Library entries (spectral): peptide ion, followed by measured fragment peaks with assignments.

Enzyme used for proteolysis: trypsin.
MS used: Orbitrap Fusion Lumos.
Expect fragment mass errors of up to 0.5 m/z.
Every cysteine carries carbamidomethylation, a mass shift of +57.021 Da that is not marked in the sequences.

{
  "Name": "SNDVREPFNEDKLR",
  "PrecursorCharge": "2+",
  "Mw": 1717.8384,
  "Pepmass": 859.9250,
  "msms": {"129.08": 60,"147.13": 29,"157.09": [32, "y1-H2O"],"175.13": [234, "y1"],"185.17": [49, "b2-NH3"],"187.24": 22,"202.07": [24, "b2"],"244.10": 31,"245.08": 67,"299.26": [23, "b3-H2O"],"300.31": 87,"301.34": 22,"316.32": 44,"317.11": [108, "b3"],"358.20": 25,"399.23": [32, "b4-NH3"],"401.29": 25,"416.33": [419, "y3"],"417.27": [25, "y3 M+1"],"429.24": 69,"430.35": 26,"475.34": 26,"514.34": [44, "y4-NH3"],"531.42": [84, "y4"],"572.36": [55, "b5"],"588.78": 21,"603.43": 23,"646.28": 31,"652.38": 47,"673.35": [49, "a6"],"684.34": [27, "b6-NH3"],"693.26": [101, "y11-H2O 2+ or y11-NH3 2+"],"694.02": 23,"701.29": [78, "b6"],"702.03": [999, "y11 2+"],"717.44": 26,"718.55": 21,"759.21": 40,"763.93": 36,"772.90": 34,"796.52": 111,"829.74": 46,"830.52": 27,"833.39": 31,"842.56": 62,"843.43": 25,"845.30": 26,"851.41": [493, "prec-H2O 2+"],"904.45": [26, "y7-NH3"],"974.58": 32,"975.55": 27,"987.46": 64,"1001.49": [21, "y8-NH3"],"1018.58": [158, "y8"],"1019.55": [22, "y8 M+1"],"1059.59": [23, "b9"],"1089.47": 23,"1090.58": 27,"1147.61": [59, "y9"],"1176.53": 36,"1177.63": 51,"1188.44": [24, "b10"],"1286.54": [24, "b11-NH3"],"1303.54": [92, "b11"]}
}
Estimated probability: 99%

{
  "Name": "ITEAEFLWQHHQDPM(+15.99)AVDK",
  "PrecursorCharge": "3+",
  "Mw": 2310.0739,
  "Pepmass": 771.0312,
  "msms": {"110.15": [356, "imm(H)"],"120.13": [273, "imm(F)"],"129.16": [745, "y1-H2O"],"130.20": 309,"136.04": 195,"142.13": 510,"143.25": 274,"147.12": [265, "y1"],"159.16": [370, "imm(W)"],"173.25": 256,"175.14": 250,"183.18": 499,"185.23": 199,"187.18": [952, "a2"],"197.24": 766,"201.16": 345,"203.22": 308,"212.14": 376,"213.04": 237,"215.08": [578, "b2"],"226.20": 394,"231.19": 402,"244.14": 494,"245.11": 213,"262.24": [322, "y2"],"268.17": 354,"277.24": 204,"288.20": 786,"302.14": 352,"326.17": [376, "b3-H2O"],"330.16": 204,"344.22": [228, "b3"],"348.28": 291,"361.21": [272, "y3"],"372.17": 217,"403.30": 210,"415.19": [230, "b4"],"431.19": 231,"500.28": 370,"518.27": 319,"530.30": 216,"545.40": 196,"597.27": [221, "y10 2+"],"599.38": 380,"612.40": 808,"673.46": [217, "b6-H2O"],"676.36": [999, "y6"],"712.42": 239,"722.60": [197, "b18 3+"],"727.47": 196,"762.12": 491,"829.48": 781,"852.66": 267,"875.87": 379,"884.52": [247, "y14 2+"],"916.69": 207,"919.49": [280, "y8"],"942.60": 614,"945.57": 206,"952.67": 339,"1008.42": 201,"1041.62": 514,"1129.57": 206,"1169.70": 290}
}
Estimated probability: 99%

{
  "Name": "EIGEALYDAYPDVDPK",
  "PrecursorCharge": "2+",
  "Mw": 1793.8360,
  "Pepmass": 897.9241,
  "msms": {"110.13": 875,"129.12": [268, "y1-H2O"],"130.21": 123,"136.14": [179, "imm(Y)"],"147.11": [172, "y1"],"175.15": 351,"185.26": 165,"187.21": 490,"197.17": 203,"201.16": 155,"213.15": 150,"215.23": [615, "a2"],"225.20": [201, "b2-H2O"],"226.27": 176,"228.24": 129,"243.15": [203, "b2"],"244.19": [999, "y2"],"258.14": 671,"273.20": 434,"274.17": 147,"276.23": 289,"293.23": 140,"300.15": [128, "b3"],"301.13": 461,"302.21": 159,"312.28": 148,"341.17": [131, "y3-H2O"],"350.20": 167,"359.18": [137, "y3"],"371.27": 201,"383.23": 139,"411.28": [343, "b4-H2O"],"412.27": 211,"413.23": 151,"427.21": 967,"430.19": 155,"447.25": 138,"458.31": [241, "y4"],"463.26": 172,"472.34": [143, "a5"],"482.24": [390, "b5-H2O"],"500.28": [184, "b5"],"543.28": 131,"544.33": 119,"590.26": 232,"595.37": [142, "b6-H2O"],"654.37": 158,"655.39": 146,"670.36": [826, "y6"],"671.51": [134, "y6 M+1"],"690.40": 131,"719.48": 123,"736.36": 133,"776.32": [127, "b7"],"777.30": 269,"778.35": 187,"833.47": [300, "y7"],"880.22": 129,"889.00": [246, "prec-H2O 2+"],"891.39": [133, "b8"],"904.49": [213, "y8"],"939.46": 123,"1019.54": [237, "y9"],"1182.50": [257, "y10"]}
}
Estimated probability: 99%